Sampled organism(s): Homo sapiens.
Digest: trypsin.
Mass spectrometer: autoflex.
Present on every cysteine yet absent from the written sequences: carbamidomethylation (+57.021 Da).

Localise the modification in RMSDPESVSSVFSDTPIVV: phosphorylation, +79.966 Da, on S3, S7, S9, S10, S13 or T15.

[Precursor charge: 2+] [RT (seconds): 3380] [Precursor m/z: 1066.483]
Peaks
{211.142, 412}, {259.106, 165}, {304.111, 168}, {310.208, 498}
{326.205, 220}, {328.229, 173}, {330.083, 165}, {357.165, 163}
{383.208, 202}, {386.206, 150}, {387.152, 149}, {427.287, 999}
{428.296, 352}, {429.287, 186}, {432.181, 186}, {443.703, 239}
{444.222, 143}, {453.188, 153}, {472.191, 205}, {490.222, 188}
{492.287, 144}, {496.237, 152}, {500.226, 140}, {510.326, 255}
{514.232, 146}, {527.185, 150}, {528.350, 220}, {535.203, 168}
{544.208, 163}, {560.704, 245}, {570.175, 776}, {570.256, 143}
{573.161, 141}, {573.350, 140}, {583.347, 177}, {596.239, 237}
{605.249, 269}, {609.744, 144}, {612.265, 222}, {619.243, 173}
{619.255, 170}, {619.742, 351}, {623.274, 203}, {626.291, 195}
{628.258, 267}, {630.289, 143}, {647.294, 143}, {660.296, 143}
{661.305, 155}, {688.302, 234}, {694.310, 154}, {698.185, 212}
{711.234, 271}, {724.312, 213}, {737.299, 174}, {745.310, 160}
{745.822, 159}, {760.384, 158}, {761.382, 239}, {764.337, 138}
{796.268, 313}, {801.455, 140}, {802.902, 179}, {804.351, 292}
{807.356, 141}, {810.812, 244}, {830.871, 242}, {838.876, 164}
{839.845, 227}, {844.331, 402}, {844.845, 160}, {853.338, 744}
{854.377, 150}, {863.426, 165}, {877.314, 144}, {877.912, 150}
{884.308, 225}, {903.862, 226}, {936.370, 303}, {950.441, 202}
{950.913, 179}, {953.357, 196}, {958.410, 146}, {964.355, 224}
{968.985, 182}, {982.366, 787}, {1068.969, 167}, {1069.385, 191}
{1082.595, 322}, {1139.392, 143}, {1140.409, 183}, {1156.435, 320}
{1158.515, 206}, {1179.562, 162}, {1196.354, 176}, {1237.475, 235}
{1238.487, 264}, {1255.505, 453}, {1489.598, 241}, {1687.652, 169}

The modification is assigned to S3: RMS(ph)DPESVSSVFSDTPIVV. Looking at b4 at 570.175 and b6 at 796.268, the match is with S3, not with S7. With the modification on S3 there is a fit to b4 at 570.175, b6 at 796.268 and b8 at 982.366; with it on S9 there is not. S3 fits b4 at 570.175, b6 at 796.268 and b8 at 982.366; the alternative, S10, fails to.

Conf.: almost certain
Marked peaks: 304.11 -> int SDT, 357.17 -> b3-H3PO4, 427.29 -> y4, 472.19 -> b4-H3PO4, 510.33 -> y5-H2O, 535.20 -> b9++, 570.18 -> b4, 619.26 -> b11-H2O++, 619.74 -> b11-NH3++, 628.26 -> b11++, 745.31 -> b13++, 796.27 -> b6, 804.35 -> b15-H3PO4++, 844.33 -> b15-H2O++, 844.85 -> b15-NH3++, 853.34 -> b15++, 958.41 -> b17++, 964.36 -> b8-H2O, 982.37 -> b8, 1069.39 -> b9, 1139.39 -> b10-NH3, 1156.44 -> b10, 1237.48 -> b11-H2O, 1238.49 -> b11-NH3, 1255.51 -> b11, 1489.60 -> b13, 1687.65 -> b15-H2O